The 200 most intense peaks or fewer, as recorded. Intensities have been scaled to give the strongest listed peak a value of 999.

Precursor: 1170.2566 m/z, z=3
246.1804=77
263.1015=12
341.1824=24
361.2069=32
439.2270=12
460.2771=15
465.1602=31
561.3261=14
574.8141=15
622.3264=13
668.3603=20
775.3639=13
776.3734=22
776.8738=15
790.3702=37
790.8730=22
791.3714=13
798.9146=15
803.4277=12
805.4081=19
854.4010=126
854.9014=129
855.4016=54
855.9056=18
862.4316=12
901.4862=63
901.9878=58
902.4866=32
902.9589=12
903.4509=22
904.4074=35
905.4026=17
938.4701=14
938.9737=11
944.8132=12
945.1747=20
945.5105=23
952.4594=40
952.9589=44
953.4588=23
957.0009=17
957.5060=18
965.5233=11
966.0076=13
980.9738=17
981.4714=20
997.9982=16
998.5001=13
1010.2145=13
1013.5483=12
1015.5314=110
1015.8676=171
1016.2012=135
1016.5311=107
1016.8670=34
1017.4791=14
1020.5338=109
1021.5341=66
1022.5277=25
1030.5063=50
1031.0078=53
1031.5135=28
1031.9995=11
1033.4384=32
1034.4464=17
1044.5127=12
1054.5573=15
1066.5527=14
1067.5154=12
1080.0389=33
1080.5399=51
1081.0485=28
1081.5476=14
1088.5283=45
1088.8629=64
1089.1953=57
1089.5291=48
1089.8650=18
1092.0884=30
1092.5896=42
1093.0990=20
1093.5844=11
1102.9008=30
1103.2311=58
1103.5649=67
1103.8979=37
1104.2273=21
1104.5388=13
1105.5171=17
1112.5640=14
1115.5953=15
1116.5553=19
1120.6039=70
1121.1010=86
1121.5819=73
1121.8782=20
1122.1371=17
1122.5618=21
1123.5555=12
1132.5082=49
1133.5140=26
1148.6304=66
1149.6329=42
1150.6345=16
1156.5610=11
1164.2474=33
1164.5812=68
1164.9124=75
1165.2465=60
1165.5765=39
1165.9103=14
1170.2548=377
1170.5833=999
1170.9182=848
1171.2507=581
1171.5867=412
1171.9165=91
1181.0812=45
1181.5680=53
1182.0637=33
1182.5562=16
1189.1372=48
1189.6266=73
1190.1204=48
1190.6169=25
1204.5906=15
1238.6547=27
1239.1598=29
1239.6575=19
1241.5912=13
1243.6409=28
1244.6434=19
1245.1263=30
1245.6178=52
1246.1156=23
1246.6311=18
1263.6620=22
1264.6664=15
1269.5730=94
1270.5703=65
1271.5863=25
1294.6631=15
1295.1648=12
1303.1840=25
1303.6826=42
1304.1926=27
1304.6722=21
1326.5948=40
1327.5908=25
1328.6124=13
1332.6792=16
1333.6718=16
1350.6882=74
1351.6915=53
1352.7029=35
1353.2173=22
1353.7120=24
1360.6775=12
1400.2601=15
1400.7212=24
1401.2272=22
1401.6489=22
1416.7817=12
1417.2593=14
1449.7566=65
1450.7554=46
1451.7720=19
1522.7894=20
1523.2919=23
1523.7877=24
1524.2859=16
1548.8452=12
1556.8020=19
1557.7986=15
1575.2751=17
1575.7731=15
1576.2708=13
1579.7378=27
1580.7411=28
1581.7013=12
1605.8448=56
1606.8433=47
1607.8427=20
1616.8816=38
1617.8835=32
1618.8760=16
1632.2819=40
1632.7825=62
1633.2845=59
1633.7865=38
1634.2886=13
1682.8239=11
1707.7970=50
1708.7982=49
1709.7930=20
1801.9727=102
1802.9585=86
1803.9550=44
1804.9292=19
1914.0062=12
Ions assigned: y2 at 246.1804, int DF at 263.1015, int PDK at 341.1824, y3 at 361.2069, y4 at 460.2771, b4 at 465.1602, y5 at 561.3261, y10^2+ at 574.8141, int PDKVEV at 668.3603, b15^2+ at 790.3702, b15^2+ isotope at 790.8730, b15^2+ 2nd isotope at 791.3714, y15^2+ at 803.4277, y7-17 at 805.4081, b16^2+ at 854.4010, b16^2+ isotope at 854.9014, b16^2+ 2nd isotope at 855.4016, b16^2+ 3rd isotope at 855.9056, y17^2+ at 901.4862, y17^2+ isotope at 901.9878, y17^2+ 2nd isotope at 902.4866, b8 at 904.4074, b8 isotope at 905.4026, b18^2+ at 952.4594, b18^2+ isotope at 952.9589, b18^2+ 2nd isotope at 953.4588, y18-17^2+ at 957.0009, y18-17^2+ isotope at 957.5060, y18^2+ at 965.5233, b19^2+ at 980.9738, b19^2+ isotope at 981.4714, y9 at 1020.5338, y9 isotope at 1021.5341, b20^2+ at 1030.5063, b20^2+ isotope at 1031.0078, b20^2+ 2nd isotope at 1031.5135, b9 at 1033.4384, b9 isotope at 1034.4464, b21^2+ at 1080.0389, b21^2+ isotope at 1080.5399, b21^2+ 2nd isotope at 1081.0485, b21^2+ 3rd isotope at 1081.5476, y21^2+ at 1092.0884, y21^2+ isotope at 1092.5896, y21^2+ 2nd isotope at 1093.0990, y31^3+ at 1102.9008, y31^3+ isotope at 1103.2311, y31^3+ 2nd isotope at 1103.5649, y31^3+ 3rd isotope at 1103.8979, y22^2+ at 1120.6039, y22^2+ isotope at 1121.1010, b10 at 1132.5082, b10 isotope at 1133.5140, y10 at 1148.6304, y10 isotope at 1149.6329, y10 2nd isotope at 1150.6345, precursor-18^3+ at 1164.2474, precursor-18^3+ isotope at 1164.5812, precursor-18^3+ 2nd isotope at 1164.9124, precursor-18^3+ 3rd isotope at 1165.2465, precursor^3+ at 1170.2548, precursor^3+ isotope at 1170.5833, precursor^3+ 2nd isotope at 1170.9182, precursor^3+ 3rd isotope at 1171.2507, b23^2+ at 1181.0812, y23^2+ at 1189.1372, y24^2+ at 1238.6547, y24^2+ isotope at 1239.1598, y24^2+ 2nd isotope at 1239.6575, b24^2+ at 1245.1263, b24^2+ isotope at 1245.6178, b24^2+ 2nd isotope at 1246.1156, y11 at 1263.6620, y11 isotope at 1264.6664, b11 at 1269.5730, b11 isotope at 1270.5703, y25-17^2+ at 1294.6631, y25-17^2+ isotope at 1295.1648, y25^2+ at 1303.1840, y25^2+ isotope at 1303.6826, y25^2+ 2nd isotope at 1304.1926, b12 at 1326.5948, b12 isotope at 1327.5908, y12-18 at 1332.6792, y12-17 at 1333.6718, y12 at 1350.6882, y12 isotope at 1351.6915, y12 2nd isotope at 1352.7029, y12 3rd isotope at 1353.7120, y27^2+ at 1416.7817, y13 at 1449.7566, y13 isotope at 1450.7554, y29^2+ at 1522.7894, y29^2+ isotope at 1523.2919, y29^2+ 2nd isotope at 1523.7877, y29^2+ 3rd isotope at 1524.2859, y14 at 1548.8452, b15 at 1579.7378, b15 isotope at 1580.7411, y15 at 1605.8448, y15 isotope at 1606.8433, y15 2nd isotope at 1607.8427, b31^2+ at 1632.2819, b31^2+ isotope at 1632.7825, b31^2+ 2nd isotope at 1633.2845, b31^2+ 3rd isotope at 1633.7865, b16 at 1707.7970, b16 isotope at 1708.7982, b16 2nd isotope at 1709.7930, y17 at 1801.9727
Sequences that fit:
1. SDFDPDKVEVHGPGVQPVGVVSDKPTNFTVDVK (99%)
Mods: none | Formula: C156H242N40O52 | Calculated mass: 3507.7522 Da | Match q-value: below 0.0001 | Observed mass: 3507.748 Da

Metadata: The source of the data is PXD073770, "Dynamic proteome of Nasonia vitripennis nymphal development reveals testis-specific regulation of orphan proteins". Species of origin: Nasonia vitripennis. Enzymatic digestion was performed using trypsin. The measurements were made on Q Exactive HF.